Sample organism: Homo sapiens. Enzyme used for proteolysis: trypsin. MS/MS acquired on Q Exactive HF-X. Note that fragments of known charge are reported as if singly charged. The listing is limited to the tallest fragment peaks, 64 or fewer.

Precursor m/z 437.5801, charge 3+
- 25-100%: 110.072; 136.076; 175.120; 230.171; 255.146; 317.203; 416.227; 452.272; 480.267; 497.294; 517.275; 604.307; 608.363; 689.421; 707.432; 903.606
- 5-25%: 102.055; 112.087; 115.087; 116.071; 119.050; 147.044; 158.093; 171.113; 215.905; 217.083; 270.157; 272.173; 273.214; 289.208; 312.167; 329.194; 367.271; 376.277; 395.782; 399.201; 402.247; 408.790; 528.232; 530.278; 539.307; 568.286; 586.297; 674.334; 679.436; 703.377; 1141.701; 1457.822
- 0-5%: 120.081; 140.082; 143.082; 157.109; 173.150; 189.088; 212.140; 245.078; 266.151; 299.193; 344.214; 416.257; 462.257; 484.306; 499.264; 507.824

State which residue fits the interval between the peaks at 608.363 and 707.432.
With a residue mass of 99.068, valine (V) matches the gap of 99.069.

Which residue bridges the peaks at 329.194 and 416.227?
The residue mass of serine (S) is 87.032, which matches the gap of 87.033.

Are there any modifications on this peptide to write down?
Yes - a TMT 6/10/11-plex tag on K3.

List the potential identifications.
* SYK(+229.16)VSTSGPR 0.99

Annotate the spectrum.
- 112.087: R-NH3 immonium
- 136.076: Y immonium
- 157.109: y1-H2O
- 158.093: y1-NH3
- 175.120: y1
- 189.088: int(ST)
- 230.171: cleaved tag
- 255.146: y2-NH3
- 272.173: y2
- 312.167: y3-NH3
- 329.194: y3
- 399.201: y4-NH3
- 416.227: y4
- 499.264: y5-H2O
- 517.275: y5
- 586.297: y6-H2O
- 604.307: y6
- 608.363: b3
- 679.436: a4
- 689.421: b4-H2O
- 703.377: y7
- 707.432: b4

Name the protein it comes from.
Keratin, type II cytoskeletal 8 (KRT8, P05787), residues 9 to 18.

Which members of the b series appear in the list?
b3 and b4.

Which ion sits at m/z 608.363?
Identity of m/z 608.363: b3 - the first 3 residues (SYK), charge 1+.

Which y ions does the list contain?
y1, y2, y3, y4, y5, y6 and y7.